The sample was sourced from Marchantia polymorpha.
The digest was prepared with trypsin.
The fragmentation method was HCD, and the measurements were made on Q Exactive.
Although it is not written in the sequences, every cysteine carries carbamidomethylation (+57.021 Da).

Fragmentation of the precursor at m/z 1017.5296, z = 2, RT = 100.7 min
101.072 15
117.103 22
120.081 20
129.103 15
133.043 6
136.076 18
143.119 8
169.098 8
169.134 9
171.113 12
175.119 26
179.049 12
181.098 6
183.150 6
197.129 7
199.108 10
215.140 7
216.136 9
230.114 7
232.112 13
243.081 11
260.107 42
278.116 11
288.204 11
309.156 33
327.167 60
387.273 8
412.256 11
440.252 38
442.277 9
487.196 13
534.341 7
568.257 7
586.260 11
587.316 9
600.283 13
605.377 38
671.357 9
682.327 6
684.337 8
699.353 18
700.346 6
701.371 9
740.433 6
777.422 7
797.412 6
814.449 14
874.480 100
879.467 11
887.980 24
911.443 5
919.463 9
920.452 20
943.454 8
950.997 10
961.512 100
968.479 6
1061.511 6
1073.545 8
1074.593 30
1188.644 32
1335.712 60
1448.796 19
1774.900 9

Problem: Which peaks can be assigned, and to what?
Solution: 175.119 y1 | 288.204 y2 | 387.273 y3 | 534.341 y4 | 605.377 y5 | 777.422 y7 | 874.480 y8 | 961.512 y9 | 1074.593 y10 | 1188.644 y11 | 1335.712 y12 | 1448.796 y13 | 887.980 y16^2 | 260.107 b2 | 586.260 b5 | 699.353 b6 | 1073.545 b9 | 879.467 y16-NH3^2 | 568.257 b5-H2O | 682.327 b6-NH3 | 232.112 a2 | 671.357 a6 | 171.113 internal-PT-CO | 181.098 internal-PT-H2O | 199.108 internal-PT | 230.114 internal-TQ | 309.156 internal-PTQ-H2O | 327.167 internal-PTQ | 440.252 internal-PTQI | 487.196 internal-CPTQ | 587.316 internal-PTQIF | 101.072 imm. Q | 120.081 imm. F | 133.043 imm. C(cam)

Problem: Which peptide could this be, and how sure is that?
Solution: VCPTQIFNLSPGDAFVIR (99%)

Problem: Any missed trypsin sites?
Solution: It has none.